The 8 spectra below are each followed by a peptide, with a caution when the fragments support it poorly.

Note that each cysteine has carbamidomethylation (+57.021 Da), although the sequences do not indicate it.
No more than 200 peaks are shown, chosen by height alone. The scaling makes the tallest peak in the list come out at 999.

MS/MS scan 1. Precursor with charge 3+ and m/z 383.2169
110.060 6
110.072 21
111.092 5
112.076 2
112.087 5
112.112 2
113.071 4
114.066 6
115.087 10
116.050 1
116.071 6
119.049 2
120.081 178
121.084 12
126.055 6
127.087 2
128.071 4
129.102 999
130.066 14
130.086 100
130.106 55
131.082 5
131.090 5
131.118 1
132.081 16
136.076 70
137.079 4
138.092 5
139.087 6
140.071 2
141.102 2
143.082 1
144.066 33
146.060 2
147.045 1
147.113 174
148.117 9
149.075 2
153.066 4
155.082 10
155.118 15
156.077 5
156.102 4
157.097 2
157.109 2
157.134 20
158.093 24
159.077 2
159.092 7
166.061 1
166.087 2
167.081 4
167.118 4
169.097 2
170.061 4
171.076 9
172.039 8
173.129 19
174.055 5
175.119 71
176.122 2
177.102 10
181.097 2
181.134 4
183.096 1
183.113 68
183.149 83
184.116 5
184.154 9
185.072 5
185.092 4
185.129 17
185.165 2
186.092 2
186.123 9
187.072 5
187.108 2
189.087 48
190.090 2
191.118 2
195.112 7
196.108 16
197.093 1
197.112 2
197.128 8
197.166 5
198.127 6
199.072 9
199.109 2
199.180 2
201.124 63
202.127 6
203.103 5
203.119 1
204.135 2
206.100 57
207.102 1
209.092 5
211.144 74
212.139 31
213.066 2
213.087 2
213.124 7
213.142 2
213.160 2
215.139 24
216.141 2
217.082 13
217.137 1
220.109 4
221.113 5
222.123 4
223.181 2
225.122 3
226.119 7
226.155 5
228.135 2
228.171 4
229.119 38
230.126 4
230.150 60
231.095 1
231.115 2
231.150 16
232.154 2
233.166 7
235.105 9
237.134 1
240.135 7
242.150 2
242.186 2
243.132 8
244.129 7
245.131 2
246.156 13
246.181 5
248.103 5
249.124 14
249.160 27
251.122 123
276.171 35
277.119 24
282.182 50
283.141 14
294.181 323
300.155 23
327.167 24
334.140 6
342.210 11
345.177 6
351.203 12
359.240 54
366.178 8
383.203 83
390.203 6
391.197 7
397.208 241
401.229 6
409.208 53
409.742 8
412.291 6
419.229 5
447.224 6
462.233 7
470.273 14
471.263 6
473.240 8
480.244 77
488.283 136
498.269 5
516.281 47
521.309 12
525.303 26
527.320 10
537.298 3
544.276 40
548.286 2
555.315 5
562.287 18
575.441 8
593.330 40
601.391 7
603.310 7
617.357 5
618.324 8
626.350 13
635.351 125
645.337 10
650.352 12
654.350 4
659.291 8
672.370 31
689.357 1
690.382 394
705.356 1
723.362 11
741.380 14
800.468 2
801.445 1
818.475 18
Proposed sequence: LDTKPLADFK
P(correct): 99%
Fragment ions:
147.113  y1
294.181  y2
409.208  y3
480.244  y4
593.330  y5
690.382  y6
818.475  y7
409.742  y7^2+
229.119  b2
555.315  b5
129.102  y1-H2O
130.086  y1-NH3
276.171  y2-H2O
391.197  y3-H2O
462.233  y4-H2O
672.370  y6-H2O
800.468  y7-H2O
801.445  y7-NH3
401.229  y7-NH3^2+
537.298  b5-H2O
201.124  a2
527.320  a5
282.182  internal PLA
300.155  internal LAD
327.167  internal DTK-H2O
334.140  internal ADF
345.177  internal DTK
397.208  internal PLAD
447.224  internal LADF
544.276  internal PLADF
120.081  imm. F
121.084  imm. F isotope
130.106  y1-H2O isotope
131.090  y1-NH3 isotope
148.117  y1 isotope
202.127  a2 isotope

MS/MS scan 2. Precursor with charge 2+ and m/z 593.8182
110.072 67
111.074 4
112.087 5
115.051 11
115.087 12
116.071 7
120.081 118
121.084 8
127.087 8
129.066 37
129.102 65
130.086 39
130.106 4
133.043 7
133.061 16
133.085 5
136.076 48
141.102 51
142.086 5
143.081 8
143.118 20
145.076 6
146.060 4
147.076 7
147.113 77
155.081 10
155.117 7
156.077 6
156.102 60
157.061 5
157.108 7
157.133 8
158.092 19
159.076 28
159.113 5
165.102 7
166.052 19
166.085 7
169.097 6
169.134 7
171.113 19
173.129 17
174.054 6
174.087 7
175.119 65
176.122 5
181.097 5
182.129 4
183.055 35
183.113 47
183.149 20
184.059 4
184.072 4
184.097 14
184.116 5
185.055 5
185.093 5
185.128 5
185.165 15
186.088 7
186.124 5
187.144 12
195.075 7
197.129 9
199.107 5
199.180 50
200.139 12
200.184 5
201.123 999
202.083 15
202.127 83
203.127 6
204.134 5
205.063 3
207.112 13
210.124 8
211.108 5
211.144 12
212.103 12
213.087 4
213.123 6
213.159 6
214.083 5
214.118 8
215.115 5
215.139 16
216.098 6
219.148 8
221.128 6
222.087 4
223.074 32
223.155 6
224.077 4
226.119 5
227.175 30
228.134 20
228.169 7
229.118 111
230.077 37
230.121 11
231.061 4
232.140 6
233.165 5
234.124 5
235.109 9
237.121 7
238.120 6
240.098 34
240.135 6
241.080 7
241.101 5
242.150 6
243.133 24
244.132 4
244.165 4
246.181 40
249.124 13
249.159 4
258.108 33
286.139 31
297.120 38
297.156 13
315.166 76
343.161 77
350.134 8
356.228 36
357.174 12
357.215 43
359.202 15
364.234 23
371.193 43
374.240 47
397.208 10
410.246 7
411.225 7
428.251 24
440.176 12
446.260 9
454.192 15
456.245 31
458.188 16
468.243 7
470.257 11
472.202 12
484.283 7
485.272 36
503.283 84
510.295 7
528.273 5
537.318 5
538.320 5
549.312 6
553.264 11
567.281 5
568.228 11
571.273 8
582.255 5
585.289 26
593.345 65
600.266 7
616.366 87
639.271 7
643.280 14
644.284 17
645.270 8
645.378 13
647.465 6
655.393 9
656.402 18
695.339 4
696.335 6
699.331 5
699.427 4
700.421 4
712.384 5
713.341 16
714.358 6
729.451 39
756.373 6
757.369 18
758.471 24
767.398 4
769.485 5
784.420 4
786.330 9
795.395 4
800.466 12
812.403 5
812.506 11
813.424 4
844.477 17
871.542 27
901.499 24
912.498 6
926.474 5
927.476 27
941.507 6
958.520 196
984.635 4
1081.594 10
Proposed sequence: DIGGDIIEQVK
P(correct): 99%
Fragment ions:
147.113  y1
246.181  y2
374.240  y3
503.283  y4
616.366  y5
729.451  y6
844.477  y7
901.499  y8
958.520  y9
229.118  b2
286.139  b3
343.161  b4
458.188  b5
571.273  b6
129.102  y1-H2O
130.086  y1-NH3
228.169  y2-H2O
356.228  y3-H2O
357.215  y3-NH3
485.272  y4-H2O
211.108  b2-H2O
440.176  b5-H2O
553.264  b6-H2O
795.395  b8-H2O
201.123  a2
315.166  a4
115.051  internal GG
143.118  internal IG-CO
171.113  internal IG
199.180  internal II-CO
200.139  internal QV-CO
215.139  internal IE-CO
227.175  internal II
228.134  internal QV
230.077  internal GGD
240.098  internal EQ-H2O
243.133  internal IE
258.108  internal EQ
357.174  internal EQV
371.193  internal IEQ
470.257  internal IEQV
130.106  y1-H2O isotope
200.184  internal II-CO isotope
202.127  a2 isotope
230.121  b2 isotope
241.101  internal EQ-H2O isotope

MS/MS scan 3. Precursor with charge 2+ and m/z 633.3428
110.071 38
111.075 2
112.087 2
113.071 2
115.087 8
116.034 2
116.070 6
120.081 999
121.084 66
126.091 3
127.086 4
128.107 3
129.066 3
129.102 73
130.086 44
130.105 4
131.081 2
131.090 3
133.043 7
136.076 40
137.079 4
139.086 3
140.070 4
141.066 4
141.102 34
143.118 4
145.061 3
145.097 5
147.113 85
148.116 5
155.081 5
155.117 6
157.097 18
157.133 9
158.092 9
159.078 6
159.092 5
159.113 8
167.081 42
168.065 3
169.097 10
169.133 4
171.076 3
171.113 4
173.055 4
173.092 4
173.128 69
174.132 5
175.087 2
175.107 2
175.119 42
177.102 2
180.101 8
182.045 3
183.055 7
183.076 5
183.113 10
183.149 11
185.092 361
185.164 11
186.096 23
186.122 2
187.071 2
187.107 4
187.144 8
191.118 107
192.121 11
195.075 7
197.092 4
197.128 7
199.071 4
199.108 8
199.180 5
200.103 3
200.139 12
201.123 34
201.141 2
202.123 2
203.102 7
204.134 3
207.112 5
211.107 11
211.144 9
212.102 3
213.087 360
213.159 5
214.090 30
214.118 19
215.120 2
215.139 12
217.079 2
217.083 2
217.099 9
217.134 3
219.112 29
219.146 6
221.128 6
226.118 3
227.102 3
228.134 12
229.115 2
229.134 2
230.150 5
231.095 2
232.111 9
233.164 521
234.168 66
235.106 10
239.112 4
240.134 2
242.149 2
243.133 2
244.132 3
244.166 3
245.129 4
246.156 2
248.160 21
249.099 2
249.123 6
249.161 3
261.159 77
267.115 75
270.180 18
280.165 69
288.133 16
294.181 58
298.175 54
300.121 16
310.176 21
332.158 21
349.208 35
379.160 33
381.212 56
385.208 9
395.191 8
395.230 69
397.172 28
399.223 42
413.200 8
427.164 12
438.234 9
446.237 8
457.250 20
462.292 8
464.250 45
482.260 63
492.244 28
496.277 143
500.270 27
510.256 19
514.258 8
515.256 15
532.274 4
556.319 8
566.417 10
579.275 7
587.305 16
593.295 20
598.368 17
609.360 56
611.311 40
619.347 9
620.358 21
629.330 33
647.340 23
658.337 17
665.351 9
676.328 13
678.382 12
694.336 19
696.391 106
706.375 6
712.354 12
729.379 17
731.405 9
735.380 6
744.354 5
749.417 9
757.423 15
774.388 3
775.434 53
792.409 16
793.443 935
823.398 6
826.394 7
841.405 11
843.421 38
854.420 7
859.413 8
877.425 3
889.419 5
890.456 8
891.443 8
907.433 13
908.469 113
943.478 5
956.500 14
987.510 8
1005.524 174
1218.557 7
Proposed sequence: FLPDPSITTFK
P(correct): 99%
Fragment ions:
147.113  y1
294.181  y2
395.230  y3
496.277  y4
609.360  y5
696.391  y6
793.443  y7
908.469  y8
1005.524  y9
261.159  b2
129.102  y1-H2O
130.086  y1-NH3
678.382  y6-H2O
775.434  y7-H2O
890.456  y8-H2O
891.443  y8-NH3
987.510  y9-H2O
233.164  a2
157.097  internal PS-CO
167.081  internal PS-H2O
173.128  internal SI-CO
175.107  internal TT-CO
183.113  internal SI-H2O
183.149  internal LP-CO
185.092  internal PS
187.144  internal IT-CO
197.128  internal IT-H2O
201.123  internal SI
203.102  internal TT
211.144  internal LP
213.087  internal PD
215.139  internal IT
221.128  internal TF-CO
249.123  internal TF
280.165  internal PSI-H2O
298.175  internal PSI
300.121  internal DPS
397.172  internal PDPS
399.223  internal PSIT
413.200  internal DPSI
500.270  internal PSITT
510.256  internal PDPSI
647.340  internal PSITTF
120.081  imm. F
121.084  imm. F isotope
130.105  y1-H2O isotope
131.090  y1-NH3 isotope
148.116  y1 isotope
174.132  internal SI-CO isotope
186.096  internal PS isotope
214.090  internal PD isotope
234.168  a2 isotope

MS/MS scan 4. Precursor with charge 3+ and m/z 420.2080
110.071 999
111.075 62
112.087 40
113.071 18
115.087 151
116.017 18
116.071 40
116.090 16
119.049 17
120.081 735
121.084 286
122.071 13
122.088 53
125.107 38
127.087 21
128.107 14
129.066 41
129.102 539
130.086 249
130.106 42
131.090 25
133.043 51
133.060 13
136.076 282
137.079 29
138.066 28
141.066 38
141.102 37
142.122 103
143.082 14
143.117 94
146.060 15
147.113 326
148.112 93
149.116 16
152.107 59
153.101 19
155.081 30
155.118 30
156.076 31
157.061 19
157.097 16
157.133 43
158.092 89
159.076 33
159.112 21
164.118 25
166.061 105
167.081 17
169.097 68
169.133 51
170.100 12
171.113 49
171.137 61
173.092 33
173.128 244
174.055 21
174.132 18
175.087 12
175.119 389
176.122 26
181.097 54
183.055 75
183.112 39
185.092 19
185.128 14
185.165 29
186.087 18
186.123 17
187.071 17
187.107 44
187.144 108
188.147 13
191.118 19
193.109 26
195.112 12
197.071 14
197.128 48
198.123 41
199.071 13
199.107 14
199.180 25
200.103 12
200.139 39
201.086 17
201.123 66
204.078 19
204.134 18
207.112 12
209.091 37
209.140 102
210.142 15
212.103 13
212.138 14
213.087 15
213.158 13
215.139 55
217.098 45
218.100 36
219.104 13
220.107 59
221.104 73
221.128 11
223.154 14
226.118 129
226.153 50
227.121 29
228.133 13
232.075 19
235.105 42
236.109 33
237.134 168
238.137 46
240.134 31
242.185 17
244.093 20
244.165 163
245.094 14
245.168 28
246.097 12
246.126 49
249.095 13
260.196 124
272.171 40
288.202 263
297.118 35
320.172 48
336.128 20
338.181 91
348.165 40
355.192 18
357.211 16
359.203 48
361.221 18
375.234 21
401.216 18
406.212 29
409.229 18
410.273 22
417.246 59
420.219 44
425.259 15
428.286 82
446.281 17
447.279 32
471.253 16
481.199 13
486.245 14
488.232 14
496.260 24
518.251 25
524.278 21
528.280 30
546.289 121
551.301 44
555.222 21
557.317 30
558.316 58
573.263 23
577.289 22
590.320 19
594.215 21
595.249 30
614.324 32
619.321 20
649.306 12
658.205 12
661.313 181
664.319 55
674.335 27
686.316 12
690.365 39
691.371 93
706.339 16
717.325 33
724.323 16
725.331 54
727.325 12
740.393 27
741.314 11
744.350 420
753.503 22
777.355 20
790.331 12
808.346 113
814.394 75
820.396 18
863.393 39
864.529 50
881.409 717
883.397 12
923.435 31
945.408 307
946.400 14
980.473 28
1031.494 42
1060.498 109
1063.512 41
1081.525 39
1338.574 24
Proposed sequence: LTVHM[Oxidation]DEELR
P(correct): 99%
Fragment ions:
175.119  y1
288.202  y2
417.246  y3
546.289  y4
661.313  y5
808.346  y6
945.408  y7
573.263  y9^2+
215.139  b2
158.092  y1-NH3
528.280  y4-H2O
744.350  y6-CH4SO
790.331  y6-H2O
881.409  y7-CH4SO
980.473  y8-CH4SO
1081.525  y9-CH4SO
197.128  b2-H2O
348.165  b6-H2O^2+
187.144  a2
320.172  internal TVH-H2O
338.181  internal TVH
110.071  imm. H
112.087  imm. R-NH3
111.075  imm. H isotope
176.122  y1 isotope
188.147  a2 isotope

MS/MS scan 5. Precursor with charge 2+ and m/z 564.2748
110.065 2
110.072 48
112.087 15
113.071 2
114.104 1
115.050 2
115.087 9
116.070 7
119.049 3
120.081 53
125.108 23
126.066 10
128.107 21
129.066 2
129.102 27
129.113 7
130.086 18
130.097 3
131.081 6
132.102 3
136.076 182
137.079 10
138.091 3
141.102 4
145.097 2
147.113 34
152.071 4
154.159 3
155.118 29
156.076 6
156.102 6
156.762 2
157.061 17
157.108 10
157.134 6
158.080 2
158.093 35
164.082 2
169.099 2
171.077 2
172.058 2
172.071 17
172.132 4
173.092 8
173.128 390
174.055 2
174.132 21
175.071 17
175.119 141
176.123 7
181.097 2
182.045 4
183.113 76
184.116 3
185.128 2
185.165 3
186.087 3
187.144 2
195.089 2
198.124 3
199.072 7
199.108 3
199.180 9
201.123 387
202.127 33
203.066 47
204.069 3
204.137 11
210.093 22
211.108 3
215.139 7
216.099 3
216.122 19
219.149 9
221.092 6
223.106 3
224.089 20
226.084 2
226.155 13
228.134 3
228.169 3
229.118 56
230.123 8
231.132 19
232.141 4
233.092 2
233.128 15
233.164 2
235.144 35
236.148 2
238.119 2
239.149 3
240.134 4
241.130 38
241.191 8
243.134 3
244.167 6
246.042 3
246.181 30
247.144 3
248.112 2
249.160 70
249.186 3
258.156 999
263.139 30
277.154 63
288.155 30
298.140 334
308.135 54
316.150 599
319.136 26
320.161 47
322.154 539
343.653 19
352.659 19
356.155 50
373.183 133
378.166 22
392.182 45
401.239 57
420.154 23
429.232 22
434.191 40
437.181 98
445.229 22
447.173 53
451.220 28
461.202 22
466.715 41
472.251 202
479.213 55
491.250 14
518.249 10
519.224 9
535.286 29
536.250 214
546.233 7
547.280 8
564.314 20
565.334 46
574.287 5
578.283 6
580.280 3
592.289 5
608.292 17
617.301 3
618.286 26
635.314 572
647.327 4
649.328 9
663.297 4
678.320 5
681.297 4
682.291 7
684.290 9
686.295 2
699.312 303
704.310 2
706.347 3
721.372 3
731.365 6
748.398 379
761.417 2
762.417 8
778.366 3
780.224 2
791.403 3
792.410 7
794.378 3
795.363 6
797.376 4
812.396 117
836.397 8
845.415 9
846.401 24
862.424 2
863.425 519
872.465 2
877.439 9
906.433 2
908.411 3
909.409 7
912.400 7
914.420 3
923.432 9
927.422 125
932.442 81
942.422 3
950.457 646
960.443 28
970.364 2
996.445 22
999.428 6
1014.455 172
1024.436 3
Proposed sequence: ISDLYVDM[Oxidation]R
P(correct): 99%
Fragment ions:
175.119  y1
322.154  y2
437.181  y3
536.250  y4
699.312  y5
812.396  y6
927.422  y7
1014.455  y8
201.123  b2
316.150  b3
429.232  b4
157.108  y1-H2O
158.093  y1-NH3
258.156  y2-CH4SO
373.183  y3-CH4SO
420.154  y3-NH3
472.251  y4-CH4SO
519.224  y4-NH3
635.314  y5-CH4SO
681.297  y5-H2O
682.291  y5-NH3
748.398  y6-CH4SO
794.378  y6-H2O
795.363  y6-NH3
863.425  y7-CH4SO
909.409  y7-H2O
950.457  y8-CH4SO
996.445  y8-H2O
183.113  b2-H2O
298.140  b3-H2O
574.287  b5-H2O
173.128  a2
288.155  a3
401.239  a4
175.071  internal SD-CO
203.066  internal SD
229.118  internal DL
235.144  internal YV-CO
249.160  internal LY-CO
263.139  internal YV
277.154  internal LY
378.166  internal YVD
392.182  internal DLY
479.213  internal SDLY
491.250  internal DLYV
112.087  imm. R-NH3
129.113  imm. R
136.076  imm. Y
137.079  imm. Y isotope
174.132  a2 isotope
176.123  y1 isotope
184.116  b2-H2O isotope
202.127  b2 isotope
204.069  internal SD isotope
230.123  internal DL isotope
236.148  internal YV-CO isotope

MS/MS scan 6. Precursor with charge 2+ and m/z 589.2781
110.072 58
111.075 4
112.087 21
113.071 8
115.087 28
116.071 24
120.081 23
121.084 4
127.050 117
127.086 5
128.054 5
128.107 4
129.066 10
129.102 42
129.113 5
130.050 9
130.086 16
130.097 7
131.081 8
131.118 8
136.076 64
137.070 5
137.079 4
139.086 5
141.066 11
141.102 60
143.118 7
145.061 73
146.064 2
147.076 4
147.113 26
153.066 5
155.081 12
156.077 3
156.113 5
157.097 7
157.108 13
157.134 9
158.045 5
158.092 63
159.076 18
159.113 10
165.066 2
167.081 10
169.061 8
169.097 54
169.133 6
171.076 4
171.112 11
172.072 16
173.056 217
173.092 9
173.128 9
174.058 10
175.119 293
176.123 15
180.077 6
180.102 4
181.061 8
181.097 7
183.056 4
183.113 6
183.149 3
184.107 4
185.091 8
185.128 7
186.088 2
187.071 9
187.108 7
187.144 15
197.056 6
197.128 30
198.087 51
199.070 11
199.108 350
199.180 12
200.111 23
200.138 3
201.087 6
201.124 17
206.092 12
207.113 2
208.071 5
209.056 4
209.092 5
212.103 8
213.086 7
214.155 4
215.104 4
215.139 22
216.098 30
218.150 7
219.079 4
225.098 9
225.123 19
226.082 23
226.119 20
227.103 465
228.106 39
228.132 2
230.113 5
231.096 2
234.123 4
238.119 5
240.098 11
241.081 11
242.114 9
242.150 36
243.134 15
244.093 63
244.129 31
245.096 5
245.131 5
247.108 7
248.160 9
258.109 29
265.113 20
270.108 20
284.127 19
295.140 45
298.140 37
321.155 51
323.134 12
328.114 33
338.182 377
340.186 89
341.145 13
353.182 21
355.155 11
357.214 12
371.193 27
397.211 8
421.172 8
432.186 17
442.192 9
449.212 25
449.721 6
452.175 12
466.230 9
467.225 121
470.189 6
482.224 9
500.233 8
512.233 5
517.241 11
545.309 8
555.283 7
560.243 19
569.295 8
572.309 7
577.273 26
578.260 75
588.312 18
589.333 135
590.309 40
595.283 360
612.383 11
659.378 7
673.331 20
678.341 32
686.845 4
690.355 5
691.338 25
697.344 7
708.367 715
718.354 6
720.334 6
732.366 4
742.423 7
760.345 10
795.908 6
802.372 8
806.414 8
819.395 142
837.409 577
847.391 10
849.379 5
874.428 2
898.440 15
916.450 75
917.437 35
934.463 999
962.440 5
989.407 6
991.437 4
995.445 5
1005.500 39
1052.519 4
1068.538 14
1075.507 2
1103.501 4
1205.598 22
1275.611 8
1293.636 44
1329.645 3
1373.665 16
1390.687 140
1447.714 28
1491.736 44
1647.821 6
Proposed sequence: GDAPELQEYR
P(correct): 99%
Fragment ions:
175.119  y1
338.182  y2
467.225  y3
595.283  y4
708.367  y5
837.409  y6
934.463  y7
1005.500  y8
173.056  b2
244.093  b3
341.145  b4
470.189  b5
157.108  y1-H2O
158.092  y1-NH3
321.155  y2-NH3
449.212  y3-H2O
577.273  y4-H2O
578.260  y4-NH3
690.355  y5-H2O
691.338  y5-NH3
819.395  y6-H2O
916.450  y7-H2O
917.437  y7-NH3
1103.501  y9-NH3
226.082  b3-H2O
323.134  b4-H2O
452.175  b5-H2O
145.061  a2
216.098  a3
442.192  a5
141.102  internal AP-CO
159.076  internal DA-CO
169.097  internal AP
187.071  internal DA
199.108  internal PE-CO
209.092  internal PE-H2O
214.155  internal LQ-CO
215.139  internal EL-CO
225.123  internal EL-H2O
227.103  internal PE
230.113  internal QE-CO
240.098  internal QE-H2O
242.150  internal LQ
243.134  internal EL
258.109  internal QE
298.140  internal APE
340.186  internal PEL
353.182  internal ELQ-H2O
371.193  internal ELQ
421.172  internal QEY
500.233  internal ELQE
112.087  imm. R-NH3
129.113  imm. R
136.076  imm. Y
137.079  imm. Y isotope
146.064  a2 isotope
174.058  b2 isotope
176.123  y1 isotope
200.111  internal PE-CO isotope
228.106  internal PE isotope
245.096  b3 isotope

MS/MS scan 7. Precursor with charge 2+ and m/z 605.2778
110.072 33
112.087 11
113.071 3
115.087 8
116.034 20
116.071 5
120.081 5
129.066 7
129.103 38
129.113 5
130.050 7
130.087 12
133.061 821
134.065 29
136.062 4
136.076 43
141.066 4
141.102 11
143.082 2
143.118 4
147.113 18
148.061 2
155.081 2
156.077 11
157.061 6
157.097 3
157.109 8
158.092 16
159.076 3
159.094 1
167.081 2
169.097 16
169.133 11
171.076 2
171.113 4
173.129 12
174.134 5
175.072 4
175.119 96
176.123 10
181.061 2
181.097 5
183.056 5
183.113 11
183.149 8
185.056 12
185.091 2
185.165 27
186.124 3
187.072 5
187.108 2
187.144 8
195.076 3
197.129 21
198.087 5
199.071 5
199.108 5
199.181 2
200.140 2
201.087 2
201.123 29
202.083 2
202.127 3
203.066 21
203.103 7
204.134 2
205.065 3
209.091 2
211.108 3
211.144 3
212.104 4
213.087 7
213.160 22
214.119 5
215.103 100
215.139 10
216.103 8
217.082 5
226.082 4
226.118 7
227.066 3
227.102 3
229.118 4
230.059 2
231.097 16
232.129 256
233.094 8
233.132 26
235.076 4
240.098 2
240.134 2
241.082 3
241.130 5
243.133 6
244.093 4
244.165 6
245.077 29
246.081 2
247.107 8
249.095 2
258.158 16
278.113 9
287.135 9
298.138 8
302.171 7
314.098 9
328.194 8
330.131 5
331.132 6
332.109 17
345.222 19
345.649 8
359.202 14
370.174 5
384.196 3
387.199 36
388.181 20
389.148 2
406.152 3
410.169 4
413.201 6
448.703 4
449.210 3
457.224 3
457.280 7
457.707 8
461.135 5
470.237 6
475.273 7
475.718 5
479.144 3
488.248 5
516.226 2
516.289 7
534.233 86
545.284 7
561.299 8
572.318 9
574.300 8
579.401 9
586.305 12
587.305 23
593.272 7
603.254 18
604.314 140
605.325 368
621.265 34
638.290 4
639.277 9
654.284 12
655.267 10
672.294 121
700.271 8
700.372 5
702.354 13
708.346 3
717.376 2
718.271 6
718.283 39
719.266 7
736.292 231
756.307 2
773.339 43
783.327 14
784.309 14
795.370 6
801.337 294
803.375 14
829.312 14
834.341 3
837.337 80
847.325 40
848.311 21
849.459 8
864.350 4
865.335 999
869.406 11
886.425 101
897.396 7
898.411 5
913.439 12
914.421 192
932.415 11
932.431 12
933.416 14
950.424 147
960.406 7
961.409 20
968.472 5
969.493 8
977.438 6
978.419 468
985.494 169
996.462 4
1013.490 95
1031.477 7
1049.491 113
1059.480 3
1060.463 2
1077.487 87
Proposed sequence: YNETGEGNGLR
P(correct): 70%
Fragment ions:
175.119  y1
345.222  y3
516.289  y5
702.354  y7
932.431  y9
278.113  b2
865.335  b8
157.109  y1-H2O
158.092  y1-NH3
328.194  y3-NH3
914.421  y9-H2O
389.148  b3-H2O
847.325  b8-H2O
848.311  b8-NH3
837.337  a8
226.082  internal GEG-H2O
244.093  internal GEG
112.087  imm. R-NH3
129.113  imm. R
136.076  imm. Y
159.094  y1-NH3 isotope
176.123  y1 isotope

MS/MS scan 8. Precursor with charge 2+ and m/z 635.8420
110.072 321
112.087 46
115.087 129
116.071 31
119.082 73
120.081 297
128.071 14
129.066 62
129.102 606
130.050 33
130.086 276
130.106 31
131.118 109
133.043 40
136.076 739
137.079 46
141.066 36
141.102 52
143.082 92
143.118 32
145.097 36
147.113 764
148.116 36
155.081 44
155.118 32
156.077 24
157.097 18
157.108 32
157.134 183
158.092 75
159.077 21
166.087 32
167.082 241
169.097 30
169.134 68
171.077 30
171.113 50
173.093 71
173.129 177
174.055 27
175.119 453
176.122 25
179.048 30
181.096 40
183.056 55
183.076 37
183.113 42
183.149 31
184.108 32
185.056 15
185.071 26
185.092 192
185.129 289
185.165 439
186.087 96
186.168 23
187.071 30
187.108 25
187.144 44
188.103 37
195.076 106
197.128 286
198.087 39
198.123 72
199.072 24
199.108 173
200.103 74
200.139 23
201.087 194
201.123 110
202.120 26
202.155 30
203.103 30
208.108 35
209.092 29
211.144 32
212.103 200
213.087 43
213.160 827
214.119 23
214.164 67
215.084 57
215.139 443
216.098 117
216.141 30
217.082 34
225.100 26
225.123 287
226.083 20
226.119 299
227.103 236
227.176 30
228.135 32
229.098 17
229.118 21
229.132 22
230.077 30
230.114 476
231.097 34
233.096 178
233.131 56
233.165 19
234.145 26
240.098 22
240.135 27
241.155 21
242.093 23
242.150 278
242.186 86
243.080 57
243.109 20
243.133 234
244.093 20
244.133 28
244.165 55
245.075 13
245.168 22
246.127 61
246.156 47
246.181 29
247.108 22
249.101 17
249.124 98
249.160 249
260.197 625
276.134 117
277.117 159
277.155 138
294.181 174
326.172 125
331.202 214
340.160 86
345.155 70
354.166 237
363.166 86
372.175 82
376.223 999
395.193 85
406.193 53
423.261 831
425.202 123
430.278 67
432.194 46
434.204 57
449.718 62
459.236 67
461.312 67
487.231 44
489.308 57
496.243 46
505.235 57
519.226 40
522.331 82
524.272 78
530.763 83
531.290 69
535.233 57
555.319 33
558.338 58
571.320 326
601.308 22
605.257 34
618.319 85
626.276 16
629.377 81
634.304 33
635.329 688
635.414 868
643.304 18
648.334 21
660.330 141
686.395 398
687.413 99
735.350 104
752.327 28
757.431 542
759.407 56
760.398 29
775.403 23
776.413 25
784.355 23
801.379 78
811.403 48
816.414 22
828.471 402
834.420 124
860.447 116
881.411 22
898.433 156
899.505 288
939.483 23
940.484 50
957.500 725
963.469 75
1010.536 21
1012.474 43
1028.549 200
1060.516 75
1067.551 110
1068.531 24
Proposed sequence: ELEAAAGAQLAAR
P(correct): 99%
Fragment ions:
175.119  y1
246.156  y2
430.278  y4
558.338  y5
629.377  y6
686.395  y7
757.431  y8
828.471  y9
899.505  y10
1028.549  y11
571.320  y12^2+
243.133  b2
372.175  b3
157.108  y1-H2O
158.092  y1-NH3
229.132  y2-NH3
1010.536  y11-H2O
225.123  b2-H2O
354.166  b3-H2O
425.202  b4-H2O
496.243  b5-H2O
215.139  a2
200.103  internal AAG
214.119  internal AAA
112.087  imm. R-NH3
176.122  y1 isotope
216.141  a2 isotope

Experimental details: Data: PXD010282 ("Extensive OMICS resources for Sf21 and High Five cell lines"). Species in the dataset: Spodoptera frugiperda and Trichoplusia ni. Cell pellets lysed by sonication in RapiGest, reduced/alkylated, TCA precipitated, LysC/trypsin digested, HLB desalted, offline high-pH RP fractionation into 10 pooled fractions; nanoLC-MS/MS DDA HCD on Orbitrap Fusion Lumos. Protease for the digest: trypsin. Fragment m/z values are singly charged equivalents where a charge could be assigned, and as recorded otherwise.